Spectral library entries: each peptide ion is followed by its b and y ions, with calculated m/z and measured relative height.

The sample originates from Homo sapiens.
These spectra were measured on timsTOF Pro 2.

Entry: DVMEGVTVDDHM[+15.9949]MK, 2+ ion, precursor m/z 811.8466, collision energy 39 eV
215.103:66 (b2) / 278.153:14 (y2) / 346.143:17 (b3) / 425.189:69 (y3) / 475.186:36 (b4)
532.207:100 (b5) / 562.248:33 (y4) / 631.276:29 (b6) / 677.275:70 (y5) / 732.323:16 (b7)
792.302:67 (y6) / 831.392:59 (b8) / 891.370:71 (y7) / 992.418:51 (y8) / 1091.486:33 (y9)
1148.507:34 (y10) / 1277.550:31 (y11) / 1408.591:14 (y12)

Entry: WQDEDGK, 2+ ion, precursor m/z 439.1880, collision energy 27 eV
204.134:20 (y2) / 315.145:13 (b2) / 319.161:48 (y3) / 430.172:12 (b3) / 448.204:45 (y4)
559.215:11 (b4) / 563.231:97 (y5) / 674.242:7 (b5) / 691.289:100 (y6) / 731.263:9 (b6)

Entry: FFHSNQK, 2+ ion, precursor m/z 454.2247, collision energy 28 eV
275.171:39 (y2) / 295.144:52 (b2) / 389.214:49 (y3) / 432.203:60 (b3) / 476.246:54 (y4)
519.235:22 (b4) / 613.305:100 (y5) / 633.278:9 (b5) / 760.374:56 (y6) / 761.337:11 (b6)